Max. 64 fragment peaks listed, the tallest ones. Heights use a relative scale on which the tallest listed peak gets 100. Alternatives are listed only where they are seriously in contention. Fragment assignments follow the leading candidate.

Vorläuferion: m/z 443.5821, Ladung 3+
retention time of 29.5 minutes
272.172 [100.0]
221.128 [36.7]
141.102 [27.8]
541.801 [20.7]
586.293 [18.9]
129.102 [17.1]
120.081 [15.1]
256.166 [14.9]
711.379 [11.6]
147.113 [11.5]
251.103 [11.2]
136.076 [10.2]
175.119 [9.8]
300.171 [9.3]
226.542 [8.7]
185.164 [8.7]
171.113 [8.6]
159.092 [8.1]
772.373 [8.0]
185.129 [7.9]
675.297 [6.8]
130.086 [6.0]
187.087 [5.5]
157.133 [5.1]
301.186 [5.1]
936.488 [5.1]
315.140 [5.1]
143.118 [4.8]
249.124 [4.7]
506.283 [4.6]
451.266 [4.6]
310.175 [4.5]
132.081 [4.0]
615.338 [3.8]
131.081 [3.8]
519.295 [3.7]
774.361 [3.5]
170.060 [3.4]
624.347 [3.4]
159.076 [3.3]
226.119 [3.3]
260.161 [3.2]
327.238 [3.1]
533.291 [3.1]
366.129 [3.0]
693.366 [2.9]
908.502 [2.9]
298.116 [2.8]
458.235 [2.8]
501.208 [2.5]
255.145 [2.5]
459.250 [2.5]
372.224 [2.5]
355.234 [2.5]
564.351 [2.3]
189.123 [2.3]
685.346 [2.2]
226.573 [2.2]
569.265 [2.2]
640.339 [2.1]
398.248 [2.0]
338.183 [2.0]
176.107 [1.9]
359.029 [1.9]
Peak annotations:
y1 175.119
y2 338.183
y3 451.266
y4 564.351
imm Y 136.076
Hits:
1. AGEHKELLLYR, 55%
Observed mass: 1327.724 Da

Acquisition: The origin of the sample is Fervidobacterium pennivorans DSM 9078. Proteins were extracted by bead-beating, briefly run into SDS-PAGE as a single band, alkylated and digested with trypsin. Peptides were analysed on an Orbitrap Exploris 480 in data-dependent mode and quantified by spectral counting. Proteins were digested with trypsin. Instrument for these spectra: Orbitrap Exploris 480.